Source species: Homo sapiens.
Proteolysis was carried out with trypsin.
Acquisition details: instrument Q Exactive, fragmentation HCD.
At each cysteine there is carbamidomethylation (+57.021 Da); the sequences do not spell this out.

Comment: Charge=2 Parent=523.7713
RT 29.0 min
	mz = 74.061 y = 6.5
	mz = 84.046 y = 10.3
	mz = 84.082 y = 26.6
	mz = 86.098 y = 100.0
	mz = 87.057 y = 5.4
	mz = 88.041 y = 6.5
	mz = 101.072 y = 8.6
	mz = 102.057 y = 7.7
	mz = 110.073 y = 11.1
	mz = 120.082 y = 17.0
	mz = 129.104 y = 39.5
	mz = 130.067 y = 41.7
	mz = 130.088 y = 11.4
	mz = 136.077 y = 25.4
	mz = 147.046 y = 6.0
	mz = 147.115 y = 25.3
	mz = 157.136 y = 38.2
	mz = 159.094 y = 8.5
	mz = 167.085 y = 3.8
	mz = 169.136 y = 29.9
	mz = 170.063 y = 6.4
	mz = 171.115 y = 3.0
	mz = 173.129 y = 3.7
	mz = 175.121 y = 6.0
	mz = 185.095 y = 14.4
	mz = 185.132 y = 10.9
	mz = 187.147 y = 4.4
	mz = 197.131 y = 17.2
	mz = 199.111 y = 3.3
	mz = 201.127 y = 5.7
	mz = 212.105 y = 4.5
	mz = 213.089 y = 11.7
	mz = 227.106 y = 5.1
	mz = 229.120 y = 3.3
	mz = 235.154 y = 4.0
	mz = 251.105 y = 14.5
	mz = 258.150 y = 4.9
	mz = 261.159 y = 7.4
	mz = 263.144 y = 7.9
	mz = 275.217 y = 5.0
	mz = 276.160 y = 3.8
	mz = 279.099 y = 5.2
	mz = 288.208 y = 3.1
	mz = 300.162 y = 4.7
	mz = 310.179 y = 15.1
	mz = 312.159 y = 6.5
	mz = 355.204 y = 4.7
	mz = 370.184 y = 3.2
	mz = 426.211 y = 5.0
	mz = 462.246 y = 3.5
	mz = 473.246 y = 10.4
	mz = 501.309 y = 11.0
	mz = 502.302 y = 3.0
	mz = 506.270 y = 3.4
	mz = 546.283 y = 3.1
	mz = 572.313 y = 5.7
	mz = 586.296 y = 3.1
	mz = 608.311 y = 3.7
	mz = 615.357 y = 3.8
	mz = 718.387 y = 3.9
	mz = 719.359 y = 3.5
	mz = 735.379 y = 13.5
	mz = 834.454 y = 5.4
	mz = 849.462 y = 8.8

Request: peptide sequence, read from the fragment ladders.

The neutral mass calculated from the precursor m/z 523.7713 and charge 2+ is 1045.528 Da.

y series, read from the C-terminus, starting from water plus a proton (19.018):
y1 147.115: +128.097 = K
y2 310.179: +163.064 = Y
y3 473.246: +163.067 = Y
y4 572.313: +99.067 = V
y5 735.379: +163.066 = Y
y6 834.454: +99.075 = V
The whole peptide (MH+) lies 212.08 above the last y ion, matching a gap consistent with D + P

b series, read from the N-terminus, beginning at a proton (1.007):
b2 213.089: +212.082 = a gap consistent with D + P
b3 312.159: +99.070 = V

Partial sequence: [212.082]VYVYYK.

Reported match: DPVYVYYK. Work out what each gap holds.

212.082 Da is DP, whose residues add up to 212.080.
The peptide's calculated mass is 1045.512 Da.

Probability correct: 99%
Fragment annotation:
mz,ion
84.082,imm. K-NH3
88.041,a1
129.104,y1-H2O
130.088,y1-NH3
136.077,imm. Y
147.115,y1
185.095,a2
213.089,b2
310.179,y2
312.159,b3
426.211,internal-YVY
473.246,y3
572.313,y4
735.379,y5
834.454,y6